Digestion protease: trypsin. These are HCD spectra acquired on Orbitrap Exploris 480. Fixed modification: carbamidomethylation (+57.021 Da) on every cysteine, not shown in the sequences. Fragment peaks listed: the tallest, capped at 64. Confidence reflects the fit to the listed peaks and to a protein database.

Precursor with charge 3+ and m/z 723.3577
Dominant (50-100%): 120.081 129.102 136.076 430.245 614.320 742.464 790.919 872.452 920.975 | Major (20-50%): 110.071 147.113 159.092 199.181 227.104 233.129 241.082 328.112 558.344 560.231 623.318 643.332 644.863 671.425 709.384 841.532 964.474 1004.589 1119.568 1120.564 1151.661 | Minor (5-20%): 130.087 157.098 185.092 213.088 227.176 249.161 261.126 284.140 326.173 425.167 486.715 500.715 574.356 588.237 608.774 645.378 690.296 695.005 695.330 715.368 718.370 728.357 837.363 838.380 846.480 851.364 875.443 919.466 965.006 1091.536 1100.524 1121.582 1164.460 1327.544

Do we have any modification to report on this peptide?
Yes, it carries cyclisation to pyroglutamate on the N-terminus.

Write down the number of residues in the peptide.
17 residues in total.

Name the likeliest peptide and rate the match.
[Gln->pyro-Glu]-QESPYYEHFYVALKPWK
Confidence: secure

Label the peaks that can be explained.
110.071 = imm H, 120.081 = imm F, 129.102 = y1-H2O, 130.087 = y1-NH3, 136.076 = imm Y, 147.113 = y1, 157.098 = internal SP-CO, 159.092 = imm W, 185.092 = internal SP, 213.088 = a2, 233.129 = internal PY-CO, 241.082 = b2, 261.126 = internal PY, 284.140 = internal PW, 328.112 = b3, 425.167 = b4, 430.245 = y3, 558.344 = y4, 588.237 = b5, 614.320 = y14+++, 643.332 = y15+++, 644.863 = y10++, 671.425 = y5, 709.384 = y11++, 742.464 = y6, 790.919 = y12++, 837.363 = internal PYYEHF, 841.532 = y7, 872.452 = y13++, 920.975 = y14++, 1004.589 = y8, 1151.661 = y9, 1164.460 = b9, 1327.544 = b10